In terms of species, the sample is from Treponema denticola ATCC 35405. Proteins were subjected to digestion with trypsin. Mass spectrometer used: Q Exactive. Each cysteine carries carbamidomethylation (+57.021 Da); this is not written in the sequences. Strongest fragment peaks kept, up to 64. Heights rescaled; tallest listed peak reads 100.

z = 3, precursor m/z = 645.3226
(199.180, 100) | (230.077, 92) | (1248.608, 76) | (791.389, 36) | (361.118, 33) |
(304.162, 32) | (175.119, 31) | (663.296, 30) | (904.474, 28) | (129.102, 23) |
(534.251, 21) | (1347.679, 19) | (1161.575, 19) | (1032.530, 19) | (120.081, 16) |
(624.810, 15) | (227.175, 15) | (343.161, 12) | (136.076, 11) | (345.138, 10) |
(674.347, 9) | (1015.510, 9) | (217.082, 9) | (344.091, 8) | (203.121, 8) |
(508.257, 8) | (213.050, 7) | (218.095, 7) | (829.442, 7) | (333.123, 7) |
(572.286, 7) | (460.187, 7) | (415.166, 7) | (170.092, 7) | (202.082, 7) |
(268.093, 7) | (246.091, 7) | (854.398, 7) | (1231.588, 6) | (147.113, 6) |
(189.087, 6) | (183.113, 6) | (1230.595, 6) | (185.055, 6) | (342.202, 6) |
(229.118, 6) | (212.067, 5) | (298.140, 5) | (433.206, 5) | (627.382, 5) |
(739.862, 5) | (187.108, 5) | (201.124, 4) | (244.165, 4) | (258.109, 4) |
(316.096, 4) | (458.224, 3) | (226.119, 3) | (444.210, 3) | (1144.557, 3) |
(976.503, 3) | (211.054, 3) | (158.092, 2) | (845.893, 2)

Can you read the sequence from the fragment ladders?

The precursor is at m/z 645.3226, its charge is 3+, and its neutral mass is 1932.946 Da.

From the C-terminus, the y series, with water plus one proton (19.018) as its origin:
y1 175.119: +156.101 = R
y2 304.162: +129.043 = E
y3 433.206: +129.044 = E
y4 534.251: +101.045 = T
y5 663.296: +129.045 = E
y6 791.389: +128.093 = K
y7 904.474: +113.085 = L/I
y8 1032.530: +128.056 = Q
y9 1161.575: +129.045 = E
y10 1248.608: +87.033 = S
y11 1347.679: +99.071 = V
Gap between the last y ion and the whole peptide (MH+): 586.27 = a stretch that the mass alone does not identify

b series | from N-terminus | start H+ (1.007):
b2 227.175: +226.168 = tentatively L/I + L/I
b3 342.202: +115.027 = D

The complement of y 1347.679 lies 245.08 from b 342.202: perhaps M + N (order unknown)

Together the steps give [gap 226.168]D[gap 245.08]VSEQLKETEER, with each open stretch written as its mass. L = Leu or Ile.

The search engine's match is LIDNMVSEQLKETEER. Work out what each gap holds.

LI weighs 226.168, for the gap of 226.168.
NM weighs 245.083, for the gap of 245.08.
Calculated mass 1932.946 Da; observed 1932.946 Da.

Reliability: 99%
Peak annotations:
158.092 → y1-NH3
175.119 → y1
187.108 → internal-VS
189.087 → internal-SE-CO
199.180 → a2
201.124 → internal-ID-CO
202.082 → internal-DN-CO
217.082 → internal-SE
218.095 → internal-NM-CO
227.175 → b2
229.118 → internal-ID
230.077 → internal-DN
246.091 → internal-NM
258.109 → internal-EQ
304.162 → y2
342.202 → b3
343.161 → internal-IDN
361.118 → internal-DNM
433.206 → y3
444.210 → internal-VSEQ
458.224 → internal-SEQL
460.187 → internal-DNMV
508.257 → y8-NH3++
534.251 → y4
572.286 → y9-H2O++
624.810 → y10++
663.296 → y5
674.347 → y11++
739.862 → y12++
791.389 → y6
845.893 → y14-NH3++
854.398 → y14++
904.474 → y7
1015.510 → y8-NH3
1032.530 → y8
1144.557 → y9-NH3
1161.575 → y9
1230.595 → y10-H2O
1231.588 → y10-NH3
1248.608 → y10
1347.679 → y11